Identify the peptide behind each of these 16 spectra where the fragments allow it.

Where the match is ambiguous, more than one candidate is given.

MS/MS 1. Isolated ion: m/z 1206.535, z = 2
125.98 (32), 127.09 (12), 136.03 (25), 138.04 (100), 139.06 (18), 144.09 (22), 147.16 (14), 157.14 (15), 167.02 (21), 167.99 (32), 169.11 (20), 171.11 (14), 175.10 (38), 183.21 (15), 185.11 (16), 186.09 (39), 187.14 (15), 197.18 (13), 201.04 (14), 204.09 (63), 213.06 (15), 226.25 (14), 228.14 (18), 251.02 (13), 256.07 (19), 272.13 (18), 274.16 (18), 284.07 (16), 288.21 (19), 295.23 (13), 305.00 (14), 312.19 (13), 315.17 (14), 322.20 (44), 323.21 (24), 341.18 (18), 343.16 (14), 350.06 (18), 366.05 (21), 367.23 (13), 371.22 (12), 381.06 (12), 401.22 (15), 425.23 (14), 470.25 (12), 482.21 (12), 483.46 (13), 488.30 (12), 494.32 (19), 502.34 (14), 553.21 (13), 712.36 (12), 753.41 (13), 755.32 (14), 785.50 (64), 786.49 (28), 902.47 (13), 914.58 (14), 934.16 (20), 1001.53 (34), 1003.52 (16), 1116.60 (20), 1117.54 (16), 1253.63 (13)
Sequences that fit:
1. WYVGSQSPSS[+79.9663]HDSEPWTILR | 35%
2. WYVGSQSPS[+79.9663]SHDSEPWTILR | 25%
3. WYVGS[+79.9663]QSPSSHDSEPWTILR | 15%
4. WYVGSQS[+79.9663]PSSHDSEPWTILR | 15%
Protein: Calmodulin-regulated spectrin-associated protein 1 (Camsap1, A2AHC3) | Species: Mus musculus | Observed mass: 2411.055 Da
Assigned peaks for the leading candidate: Imm-Y 136.03, y1-18 157.14, y1 175.10, y2 288.21, a2 322.20, b2 350.06, y3 401.22, b4-18 488.30, y4 502.34, y6 785.50, y6+i 786.49, y7 914.58, y8 1001.53, y9 1116.60, y9+i 1117.54, y10 1253.63

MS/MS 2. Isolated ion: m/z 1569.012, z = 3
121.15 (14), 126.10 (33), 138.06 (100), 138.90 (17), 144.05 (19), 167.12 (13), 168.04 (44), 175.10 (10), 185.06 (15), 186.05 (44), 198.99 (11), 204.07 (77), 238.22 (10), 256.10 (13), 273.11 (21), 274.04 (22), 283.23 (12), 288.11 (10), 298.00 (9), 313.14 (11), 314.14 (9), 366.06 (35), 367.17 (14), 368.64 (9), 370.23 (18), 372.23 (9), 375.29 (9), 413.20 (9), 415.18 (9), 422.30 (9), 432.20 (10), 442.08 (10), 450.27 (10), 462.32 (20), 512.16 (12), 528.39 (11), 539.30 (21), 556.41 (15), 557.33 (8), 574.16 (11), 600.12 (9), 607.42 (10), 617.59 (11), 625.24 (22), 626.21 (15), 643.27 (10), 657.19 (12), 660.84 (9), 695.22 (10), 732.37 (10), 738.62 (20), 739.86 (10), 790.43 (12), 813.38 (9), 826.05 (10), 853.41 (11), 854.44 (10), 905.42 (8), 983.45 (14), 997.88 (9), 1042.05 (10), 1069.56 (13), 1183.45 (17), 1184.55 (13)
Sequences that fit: unidentified
Observed mass: 4704.014 Da

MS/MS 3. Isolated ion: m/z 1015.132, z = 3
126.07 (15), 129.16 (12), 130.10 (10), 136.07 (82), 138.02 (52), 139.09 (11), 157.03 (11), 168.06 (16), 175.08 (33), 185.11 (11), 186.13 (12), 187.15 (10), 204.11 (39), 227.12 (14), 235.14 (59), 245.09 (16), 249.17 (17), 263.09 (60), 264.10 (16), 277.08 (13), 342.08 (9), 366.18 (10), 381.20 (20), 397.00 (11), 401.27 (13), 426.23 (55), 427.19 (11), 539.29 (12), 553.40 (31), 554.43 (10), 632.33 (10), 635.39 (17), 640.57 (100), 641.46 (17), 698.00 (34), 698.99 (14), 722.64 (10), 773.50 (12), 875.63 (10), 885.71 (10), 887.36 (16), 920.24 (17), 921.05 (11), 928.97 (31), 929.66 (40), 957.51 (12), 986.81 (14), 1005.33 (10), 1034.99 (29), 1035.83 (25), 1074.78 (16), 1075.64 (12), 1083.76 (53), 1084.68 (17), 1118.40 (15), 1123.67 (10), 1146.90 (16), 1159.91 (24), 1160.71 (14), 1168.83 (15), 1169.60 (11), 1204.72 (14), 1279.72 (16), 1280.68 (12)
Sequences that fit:
1. DFYLATS[+79.9663]PPDSFLDDHHLTRPHPER | 85%
2. DFYLAT[+79.9663]SPPDSFLDDHHLTRPHPER | 10%
PTMs: phosphorylation on S7 | Cleavages seen: 13 of 24 | Protein: 5'-AMP-activated protein kinase catalytic subunit alpha-1 (Prkaa1, Q5EG47) | Species: Mus musculus | Observed mass: 3042.374 Da
Assigned peaks for the leading candidate: Imm-Y 136.07, y1 175.08, a2 235.14, b2-18 245.09, b2 263.09, y3 401.27, b3 426.23, b3+i 427.19, b4 539.29, y5 635.39, y10(2+) 640.57, y11(2+) 698.00, y6-18 773.50, y14(2+) 885.71, y15(2+) 928.97, b8-18 or b24(3+) 957.51, y16(2+) 986.81, y17(2+) 1034.99, y18(2+) 1083.76, y20-98(2+) 1168.83, y10 1279.72, y10+i 1280.68

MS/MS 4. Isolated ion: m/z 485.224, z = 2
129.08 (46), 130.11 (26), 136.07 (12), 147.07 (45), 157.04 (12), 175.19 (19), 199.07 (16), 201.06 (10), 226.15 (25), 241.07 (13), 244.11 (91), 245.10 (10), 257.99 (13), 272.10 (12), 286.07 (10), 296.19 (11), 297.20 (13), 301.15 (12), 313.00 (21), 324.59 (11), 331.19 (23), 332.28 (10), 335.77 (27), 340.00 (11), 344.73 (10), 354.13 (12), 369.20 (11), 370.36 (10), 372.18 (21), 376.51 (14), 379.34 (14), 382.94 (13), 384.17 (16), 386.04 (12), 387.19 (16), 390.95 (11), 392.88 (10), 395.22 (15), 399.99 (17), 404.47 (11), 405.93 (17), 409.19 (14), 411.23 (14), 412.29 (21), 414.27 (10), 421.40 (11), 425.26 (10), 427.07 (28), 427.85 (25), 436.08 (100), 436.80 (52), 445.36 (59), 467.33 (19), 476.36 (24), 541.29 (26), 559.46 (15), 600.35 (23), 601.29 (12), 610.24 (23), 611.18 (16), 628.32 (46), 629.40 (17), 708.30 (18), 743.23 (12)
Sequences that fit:
1. RS[+79.9663]SVESPK | 75%
2. RSSVES[+79.9663]PK | 20%
Protein: Transcription factor HIVEP3 (Hivep3, A2A884) | Species: Mus musculus | Observed mass: 968.433 Da
Assigned peaks for the leading candidate: a1 or y1-18 129.08, y1 147.07, b2-98 or y2-18 226.15, y2 244.11, a2 296.19, y3 331.19, b3 411.23, b4-98 or b7(2+) 412.29, parent-98(2+) 436.08, parent-18(2+) 476.36, b5-98 or y5-18 541.29, y5 559.46, b6-98 628.32, b6-98+i 629.40, b6-18 708.30

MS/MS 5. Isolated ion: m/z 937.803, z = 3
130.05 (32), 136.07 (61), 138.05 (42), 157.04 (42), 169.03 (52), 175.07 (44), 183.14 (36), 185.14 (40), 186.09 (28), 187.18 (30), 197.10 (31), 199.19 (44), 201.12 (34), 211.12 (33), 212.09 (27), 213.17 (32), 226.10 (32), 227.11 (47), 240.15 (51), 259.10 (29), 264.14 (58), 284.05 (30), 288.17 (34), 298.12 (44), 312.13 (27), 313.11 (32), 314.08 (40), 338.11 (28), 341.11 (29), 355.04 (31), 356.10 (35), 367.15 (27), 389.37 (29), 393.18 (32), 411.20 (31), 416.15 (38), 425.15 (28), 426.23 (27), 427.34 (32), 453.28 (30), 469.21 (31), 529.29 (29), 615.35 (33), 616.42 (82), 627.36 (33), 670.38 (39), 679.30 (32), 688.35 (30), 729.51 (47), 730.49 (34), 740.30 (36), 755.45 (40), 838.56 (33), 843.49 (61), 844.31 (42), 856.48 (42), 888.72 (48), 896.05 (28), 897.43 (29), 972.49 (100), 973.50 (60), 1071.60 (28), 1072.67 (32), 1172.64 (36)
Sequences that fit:
1. APS[+79.9663]PPPLLTEQQANDTVENLSIQLR | 98%
PTMs: phosphorylation on S3 | Cleavages seen: 14 of 24 | Protein: Disks large homolog 5 (Dlg5, E9Q9R9) | Species: Mus musculus | Observed mass: 2810.387 Da
Assigned peaks: y1-18 157.04, b2 169.03, y1 175.07, y2 288.17, y3 416.15, y4 529.29, y5 616.42, b6 627.36, b12(2+) 670.38, y6 729.51, b7 740.30, b8-98 755.45, y7 843.49, y7+i 844.31, b9-98 856.48, y8 972.49, y8+i 973.50, y9 1071.60, y10 1172.64

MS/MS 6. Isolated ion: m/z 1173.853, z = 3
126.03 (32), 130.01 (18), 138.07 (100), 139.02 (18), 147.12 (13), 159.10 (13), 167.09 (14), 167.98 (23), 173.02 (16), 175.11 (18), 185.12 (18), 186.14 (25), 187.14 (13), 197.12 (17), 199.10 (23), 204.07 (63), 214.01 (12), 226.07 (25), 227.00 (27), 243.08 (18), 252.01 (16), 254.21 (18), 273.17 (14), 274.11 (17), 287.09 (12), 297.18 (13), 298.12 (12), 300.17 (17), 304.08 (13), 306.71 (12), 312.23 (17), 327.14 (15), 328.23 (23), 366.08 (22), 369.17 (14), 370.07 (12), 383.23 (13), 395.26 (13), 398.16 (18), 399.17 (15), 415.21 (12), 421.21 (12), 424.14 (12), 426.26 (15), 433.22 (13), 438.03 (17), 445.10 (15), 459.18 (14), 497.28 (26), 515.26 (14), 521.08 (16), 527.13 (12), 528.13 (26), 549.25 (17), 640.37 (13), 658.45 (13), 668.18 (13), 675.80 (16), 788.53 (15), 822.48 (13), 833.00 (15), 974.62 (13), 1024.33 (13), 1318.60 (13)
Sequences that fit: unknown
Observed mass: 3518.537 Da

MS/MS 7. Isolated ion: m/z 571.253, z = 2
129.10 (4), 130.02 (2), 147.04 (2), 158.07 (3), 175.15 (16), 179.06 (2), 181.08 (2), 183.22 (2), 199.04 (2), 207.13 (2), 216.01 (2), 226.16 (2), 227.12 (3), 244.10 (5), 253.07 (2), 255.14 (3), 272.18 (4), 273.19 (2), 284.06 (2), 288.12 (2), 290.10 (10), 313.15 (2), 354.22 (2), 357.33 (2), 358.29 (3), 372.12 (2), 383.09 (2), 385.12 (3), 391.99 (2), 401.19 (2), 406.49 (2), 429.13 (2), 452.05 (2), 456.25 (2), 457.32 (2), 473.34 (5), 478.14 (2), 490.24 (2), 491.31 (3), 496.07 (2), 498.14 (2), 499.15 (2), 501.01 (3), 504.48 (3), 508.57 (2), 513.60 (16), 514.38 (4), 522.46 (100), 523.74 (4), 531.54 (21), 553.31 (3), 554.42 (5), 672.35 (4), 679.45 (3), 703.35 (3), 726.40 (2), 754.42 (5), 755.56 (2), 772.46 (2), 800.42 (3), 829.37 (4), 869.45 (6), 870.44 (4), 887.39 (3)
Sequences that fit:
1. AGSRLS[+79.9663]AEDR | 85%
2. AGS[+79.9663]RLSAEDR | 15%
PTMs: phosphorylation on S6 | Cleavages seen: 6 of 9 | Protein: Syntaxin-12 (Stx12, Q9ER00) | Species: Mus musculus | Observed mass: 1140.491 Da
Assigned peaks for the leading candidate: b2 129.10, y1-17 158.07, y1 175.15, b3 216.01, y2-18 272.18, y2 290.10, b4 372.12, a5 457.32, y4 490.24, parent-98(2+) 522.46, b6-98 554.42, y6-98 672.35, b8-98 754.42, b8-98+i 755.56, b9-98 869.45, b9-98+i 870.44

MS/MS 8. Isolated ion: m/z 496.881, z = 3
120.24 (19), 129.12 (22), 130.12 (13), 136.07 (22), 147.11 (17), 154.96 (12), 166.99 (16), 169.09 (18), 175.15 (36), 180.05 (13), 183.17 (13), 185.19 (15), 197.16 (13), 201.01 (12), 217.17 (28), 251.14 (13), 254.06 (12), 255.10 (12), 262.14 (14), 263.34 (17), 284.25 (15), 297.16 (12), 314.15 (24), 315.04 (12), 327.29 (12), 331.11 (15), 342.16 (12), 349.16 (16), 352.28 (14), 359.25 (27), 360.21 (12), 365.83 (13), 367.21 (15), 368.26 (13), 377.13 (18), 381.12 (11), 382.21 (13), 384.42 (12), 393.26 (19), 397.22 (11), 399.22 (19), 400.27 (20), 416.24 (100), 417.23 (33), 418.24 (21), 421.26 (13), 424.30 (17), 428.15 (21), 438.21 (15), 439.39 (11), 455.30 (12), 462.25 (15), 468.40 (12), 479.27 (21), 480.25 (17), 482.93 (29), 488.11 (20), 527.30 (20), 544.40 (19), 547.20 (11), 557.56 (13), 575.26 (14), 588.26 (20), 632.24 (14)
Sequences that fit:
1. GGFS[+79.9663]PFGNTQGPSR | 80%
2. GGFSPFGNT[+79.9663]QGPSR | 15%
Protein: Rab3 GTPase-activating protein non-catalytic subunit (Rab3gap2, Q8BMG7) | Species: Mus musculus | Observed mass: 1487.621 Da
Assigned peaks for the leading candidate: Imm-F 120.24, y1 175.15, y2 or b3 262.14, y3 359.25, b7(2+) 365.83, y4 416.24, y4+i 417.23, y5 544.40, b6-98 575.26

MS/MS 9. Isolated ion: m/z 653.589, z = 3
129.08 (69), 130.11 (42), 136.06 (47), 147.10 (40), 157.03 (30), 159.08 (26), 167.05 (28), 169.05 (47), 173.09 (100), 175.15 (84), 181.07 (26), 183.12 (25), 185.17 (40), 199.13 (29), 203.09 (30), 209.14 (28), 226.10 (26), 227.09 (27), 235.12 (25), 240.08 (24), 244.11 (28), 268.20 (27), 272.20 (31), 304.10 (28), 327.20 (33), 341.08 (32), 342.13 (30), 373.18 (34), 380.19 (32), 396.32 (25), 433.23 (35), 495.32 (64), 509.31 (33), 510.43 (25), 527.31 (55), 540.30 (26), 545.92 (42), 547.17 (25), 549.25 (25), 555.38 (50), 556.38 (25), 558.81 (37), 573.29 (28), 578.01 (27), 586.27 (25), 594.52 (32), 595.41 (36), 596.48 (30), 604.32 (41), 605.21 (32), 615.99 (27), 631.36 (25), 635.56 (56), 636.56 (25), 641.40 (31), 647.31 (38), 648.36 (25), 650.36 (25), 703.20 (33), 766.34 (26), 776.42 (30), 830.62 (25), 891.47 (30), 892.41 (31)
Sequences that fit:
1. DSDDSAAT[+79.9663]PQDETIEER | 60%
2. DSDDS[+79.9663]AATPQDETIEER | 25%
3. DS[+79.9663]DDSAATPQDETIEER | 10%
Protein: Triple functional domain protein (Trio, Q0KL02) | Species: Mus musculus | Observed mass: 1957.745 Da
Assigned peaks for the leading candidate: y1 175.15, b2 203.09, y2 304.10, b8-98(2+) 373.18, y3 433.23, y9(2+) 558.81, b6-18 573.29, y5 647.31, y6 776.42, y7 891.47

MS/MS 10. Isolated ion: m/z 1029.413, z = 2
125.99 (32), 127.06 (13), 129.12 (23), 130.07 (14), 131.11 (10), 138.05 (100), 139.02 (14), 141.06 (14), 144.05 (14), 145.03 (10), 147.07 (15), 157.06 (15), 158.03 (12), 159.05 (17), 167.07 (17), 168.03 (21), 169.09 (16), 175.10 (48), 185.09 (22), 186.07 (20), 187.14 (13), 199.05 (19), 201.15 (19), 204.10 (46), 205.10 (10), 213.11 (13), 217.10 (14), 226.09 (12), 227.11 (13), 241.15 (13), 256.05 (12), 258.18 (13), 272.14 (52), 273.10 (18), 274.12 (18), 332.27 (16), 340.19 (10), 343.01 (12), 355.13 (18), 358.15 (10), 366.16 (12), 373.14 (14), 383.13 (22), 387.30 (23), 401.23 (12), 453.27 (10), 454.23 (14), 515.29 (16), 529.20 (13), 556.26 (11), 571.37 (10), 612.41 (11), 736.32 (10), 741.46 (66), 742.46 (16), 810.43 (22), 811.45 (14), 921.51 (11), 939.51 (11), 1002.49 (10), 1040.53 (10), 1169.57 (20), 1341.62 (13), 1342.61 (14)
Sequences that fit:
1. ESDSAEGDETES[+79.9663]PEQLVR | 95%
PTMs: phosphorylation on S12 | Cleavages seen: 6 of 17 | Protein: DENN domain-containing protein 1A (Dennd1a, Q8K382) | Species: Mus musculus | Observed mass: 2056.811 Da
Assigned peaks: y1-18 157.06, y1 175.10, b2-18 199.05, b2 217.10, y2 274.12, y3 387.30, b4-18 401.23, y4 515.29, y6 741.46, y6+i 742.46, y7-98 810.43, y7-98+i 811.45, y16(2+) 921.51, y8-98 939.51, y9-98 1040.53, y10-98 1169.57, y12-98 1341.62

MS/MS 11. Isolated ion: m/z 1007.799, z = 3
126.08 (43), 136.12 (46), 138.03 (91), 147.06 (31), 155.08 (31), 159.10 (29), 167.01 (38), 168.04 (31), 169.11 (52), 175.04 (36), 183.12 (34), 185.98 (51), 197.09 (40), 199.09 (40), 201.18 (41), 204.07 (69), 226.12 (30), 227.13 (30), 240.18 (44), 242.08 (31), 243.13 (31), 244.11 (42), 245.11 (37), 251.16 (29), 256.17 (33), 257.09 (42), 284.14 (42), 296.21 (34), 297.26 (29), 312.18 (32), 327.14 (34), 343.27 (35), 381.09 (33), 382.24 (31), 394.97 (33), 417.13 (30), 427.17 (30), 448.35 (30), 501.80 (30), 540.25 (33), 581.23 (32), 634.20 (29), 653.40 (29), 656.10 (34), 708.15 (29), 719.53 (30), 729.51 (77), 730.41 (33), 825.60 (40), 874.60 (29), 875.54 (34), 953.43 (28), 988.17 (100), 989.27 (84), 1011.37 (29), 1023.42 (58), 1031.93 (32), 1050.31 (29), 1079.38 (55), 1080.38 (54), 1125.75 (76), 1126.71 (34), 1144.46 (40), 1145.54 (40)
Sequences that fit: none found
Observed mass: 3020.375 Da

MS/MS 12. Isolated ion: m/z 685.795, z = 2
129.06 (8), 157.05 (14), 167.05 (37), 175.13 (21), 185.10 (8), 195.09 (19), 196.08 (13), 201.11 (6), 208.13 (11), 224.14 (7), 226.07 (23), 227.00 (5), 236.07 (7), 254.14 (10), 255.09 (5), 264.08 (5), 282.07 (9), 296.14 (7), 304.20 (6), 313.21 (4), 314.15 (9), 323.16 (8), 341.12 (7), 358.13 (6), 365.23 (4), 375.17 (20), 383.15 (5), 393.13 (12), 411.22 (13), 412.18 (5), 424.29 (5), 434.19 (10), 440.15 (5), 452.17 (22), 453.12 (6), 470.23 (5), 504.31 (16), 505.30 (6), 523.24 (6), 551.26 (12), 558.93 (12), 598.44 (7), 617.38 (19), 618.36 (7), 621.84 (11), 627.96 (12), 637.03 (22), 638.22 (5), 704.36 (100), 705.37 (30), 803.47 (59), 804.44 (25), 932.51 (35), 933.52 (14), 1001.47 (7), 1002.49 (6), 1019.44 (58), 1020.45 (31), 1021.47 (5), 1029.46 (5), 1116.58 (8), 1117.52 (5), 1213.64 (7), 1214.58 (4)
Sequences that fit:
1. SS[+79.9663]PSEVSLEAER | 75%
2. S[+79.9663]SPSEVSLEAER | 25%
Protein: Osmosensitive cation channel TMEM63C (Tmem63c, Q8CBX0) | Species: Mus musculus | Observed mass: 1369.575 Da
Assigned peaks for the leading candidate: b2-98 157.05, y1 175.13, b3-98 254.14, b2 255.09, y2 304.20, b4-98 341.12, y3-17 358.13, y3 375.17, a4 411.22, b5-98 470.23, y4 504.31, y4+i 505.30, y10(2+) 558.93, y5 617.38, y5+i 618.36, parent-98(2+) 637.03, y6 704.36, y6+i 705.37, y7 803.47, y7+i 804.44, y8 932.51, y8+i 933.52, y9-18 1001.47, y9 1019.44, y9+i 1020.45, y10 1116.58, y10+i 1117.52

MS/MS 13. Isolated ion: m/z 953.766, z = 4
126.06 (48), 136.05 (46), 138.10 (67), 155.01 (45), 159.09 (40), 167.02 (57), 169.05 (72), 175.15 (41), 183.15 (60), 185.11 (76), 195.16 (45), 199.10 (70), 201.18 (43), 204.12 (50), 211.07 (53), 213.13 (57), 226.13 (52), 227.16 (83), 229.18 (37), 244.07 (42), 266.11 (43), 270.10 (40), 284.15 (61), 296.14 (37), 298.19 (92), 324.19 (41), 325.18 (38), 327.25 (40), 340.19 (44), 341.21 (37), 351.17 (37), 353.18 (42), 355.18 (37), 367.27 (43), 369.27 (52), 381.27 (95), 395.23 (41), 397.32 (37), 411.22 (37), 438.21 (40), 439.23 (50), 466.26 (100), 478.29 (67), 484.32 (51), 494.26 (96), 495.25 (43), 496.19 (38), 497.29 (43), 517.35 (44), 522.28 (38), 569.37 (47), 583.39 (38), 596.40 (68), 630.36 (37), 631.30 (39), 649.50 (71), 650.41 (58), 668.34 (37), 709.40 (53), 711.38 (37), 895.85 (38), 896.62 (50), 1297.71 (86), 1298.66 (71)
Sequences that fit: no peptide assigned
Observed mass: 3811.035 Da

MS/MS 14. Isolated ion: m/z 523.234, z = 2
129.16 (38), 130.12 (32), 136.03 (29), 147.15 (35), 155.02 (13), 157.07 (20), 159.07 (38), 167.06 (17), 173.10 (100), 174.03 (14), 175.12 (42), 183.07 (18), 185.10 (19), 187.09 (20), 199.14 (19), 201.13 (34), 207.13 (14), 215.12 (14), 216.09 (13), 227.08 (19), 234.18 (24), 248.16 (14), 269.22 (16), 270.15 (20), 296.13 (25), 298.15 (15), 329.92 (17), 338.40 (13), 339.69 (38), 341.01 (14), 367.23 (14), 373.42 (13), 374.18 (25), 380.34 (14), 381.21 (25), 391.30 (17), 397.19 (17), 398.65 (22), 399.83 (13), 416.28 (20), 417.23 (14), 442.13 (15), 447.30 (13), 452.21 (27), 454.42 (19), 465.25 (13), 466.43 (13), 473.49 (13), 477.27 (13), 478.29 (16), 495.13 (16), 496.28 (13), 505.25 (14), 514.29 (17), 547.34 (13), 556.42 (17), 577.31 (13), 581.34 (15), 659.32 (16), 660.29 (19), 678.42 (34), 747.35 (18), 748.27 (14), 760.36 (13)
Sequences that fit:
1. SLS[+79.9663]PEAFSK | 98%
PTMs: phosphorylation on S3 | Cleavages seen: 7 of 8 | Protein: Protein unc-80 homolog (Unc80, Q8BLN6) | Species: Mus musculus | Observed mass: 1044.453 Da
Assigned peaks: y1-18 129.16, y1 147.15, a2 173.10, b2-18 183.07, b2 201.13, y2 234.18, b3-98 270.15, y6(2+) 339.69, b4-98 367.23, y3 381.21, y4 452.21, b4 465.25, parent-18(2+) 514.29, y5 581.34, y6 678.42, y7-98 747.35

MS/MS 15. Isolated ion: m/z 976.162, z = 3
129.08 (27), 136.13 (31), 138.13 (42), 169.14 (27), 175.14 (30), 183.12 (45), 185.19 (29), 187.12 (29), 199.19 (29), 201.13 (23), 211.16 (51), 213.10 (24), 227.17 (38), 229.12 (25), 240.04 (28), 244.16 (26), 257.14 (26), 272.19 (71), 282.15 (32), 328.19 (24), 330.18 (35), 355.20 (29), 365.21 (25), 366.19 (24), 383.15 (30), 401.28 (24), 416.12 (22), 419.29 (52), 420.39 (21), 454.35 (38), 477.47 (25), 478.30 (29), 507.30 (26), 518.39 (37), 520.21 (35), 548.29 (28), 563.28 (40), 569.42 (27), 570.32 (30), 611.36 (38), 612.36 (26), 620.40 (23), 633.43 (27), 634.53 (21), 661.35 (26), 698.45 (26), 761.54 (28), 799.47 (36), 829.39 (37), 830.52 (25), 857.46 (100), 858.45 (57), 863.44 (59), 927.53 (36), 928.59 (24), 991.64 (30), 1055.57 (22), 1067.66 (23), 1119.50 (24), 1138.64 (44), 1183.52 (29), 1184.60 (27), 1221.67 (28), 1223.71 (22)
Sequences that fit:
1. IPVPSS[+79.9663]PVPIATIDLVQQQTEDVM[+15.9949]PR | 65%
2. IPVPS[+79.9663]SPVPIATIDLVQQQTEDVM[+15.9949]PR | 30%
Protein: Major facilitator superfamily domain-containing protein 6 (Mfsd6, Q8CBH5) | Species: Mus musculus | Observed mass: 2925.464 Da
Assigned peaks for the leading candidate: y1 175.14, a2 183.12, b2 211.16, y2 272.19, y3-18 401.28, y3 419.29, y4 518.39, b6-98 563.28, b12(2+) 620.40, y5 633.43, b6 661.35, b8 857.46, b8+i 858.45, y7 863.44, y8 991.64, b10 1067.66, y9 1119.50, b11 1138.64, b12-18 1221.67

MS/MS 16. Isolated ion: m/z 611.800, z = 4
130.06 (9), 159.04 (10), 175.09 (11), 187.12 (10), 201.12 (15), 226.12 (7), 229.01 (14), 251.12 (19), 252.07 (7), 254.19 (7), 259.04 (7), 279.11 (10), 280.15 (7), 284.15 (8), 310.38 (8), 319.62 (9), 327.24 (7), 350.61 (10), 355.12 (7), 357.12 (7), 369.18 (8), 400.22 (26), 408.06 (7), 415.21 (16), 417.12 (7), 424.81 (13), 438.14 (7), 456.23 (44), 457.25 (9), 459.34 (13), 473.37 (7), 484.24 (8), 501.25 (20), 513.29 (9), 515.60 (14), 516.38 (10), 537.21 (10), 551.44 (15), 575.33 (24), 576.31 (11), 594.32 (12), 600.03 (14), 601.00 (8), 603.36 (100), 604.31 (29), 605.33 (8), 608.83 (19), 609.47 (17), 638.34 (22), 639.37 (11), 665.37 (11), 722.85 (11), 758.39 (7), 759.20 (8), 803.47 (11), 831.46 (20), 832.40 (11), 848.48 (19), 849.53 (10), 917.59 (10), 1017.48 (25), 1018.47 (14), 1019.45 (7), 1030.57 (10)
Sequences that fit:
1. RGIEFPMADLDALS[+79.9663]PIHTPQR | 99%
PTMs: phosphorylation on S14 | Cleavages seen: 11 of 20 | Protein: TOM1-like protein 2 (Tom1l2, Q5SRX1) | Species: Mus musculus | Observed mass: 2443.171 Da
Assigned peaks: y1 175.09, y4(2+) 251.12, b3 327.24, b6(2+) 350.61, y3 400.22, y7(2+) 424.81, b4 456.23, b4+i 457.25, y4-17 484.24, y4 501.25, y10-98(2+) 551.44, a5 575.33, b5 603.36, b5+i 604.31, y11-98(2+) or y16-18(3+) 608.83, y5 638.34, y5+i 639.37, y12-98(2+) 665.37, y13-98(2+) 722.85, y14-98(2+) 758.39, a7 803.47, b7 831.46, b7+i 832.40, y7 848.48, y7+i 849.53, y8-98 917.59, b9 1017.48, b9+i 1018.47, y9-98 1030.57

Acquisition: Species: Mus musculus. Spectra from Orbitrap Fusion Lumos. MS2 resolution: low (0.5 m/z tolerance).